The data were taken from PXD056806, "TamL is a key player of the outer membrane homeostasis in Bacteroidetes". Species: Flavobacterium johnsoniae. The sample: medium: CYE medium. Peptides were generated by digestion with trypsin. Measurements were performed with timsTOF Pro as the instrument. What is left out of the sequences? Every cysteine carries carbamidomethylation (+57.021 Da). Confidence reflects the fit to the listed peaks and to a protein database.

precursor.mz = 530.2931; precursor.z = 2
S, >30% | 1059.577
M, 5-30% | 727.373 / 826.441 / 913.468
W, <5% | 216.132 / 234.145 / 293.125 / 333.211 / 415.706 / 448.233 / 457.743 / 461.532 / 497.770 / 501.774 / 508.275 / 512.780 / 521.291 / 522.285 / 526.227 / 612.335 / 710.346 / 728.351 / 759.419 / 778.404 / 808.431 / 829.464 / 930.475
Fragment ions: y2 (234.145), y3 (333.211), y4 (448.233), y7 (759.419), y9^2+ (501.774), b6 (612.335), b7 (727.373), b8 (826.441), b9 (913.468), y2-18 (216.132), b7-17 (710.346), b8-18 (808.431), p-18^2+ (521.291), p (1059.577)
Candidate: GSRPLTDVSK
Conf.: 99%
Lower-ranked matches: none in contention
Mods: none; Precursor mass error: -0.4 ppm; Share of listed intensity explained: 89%; Backbone bonds with an ion: 6 of 9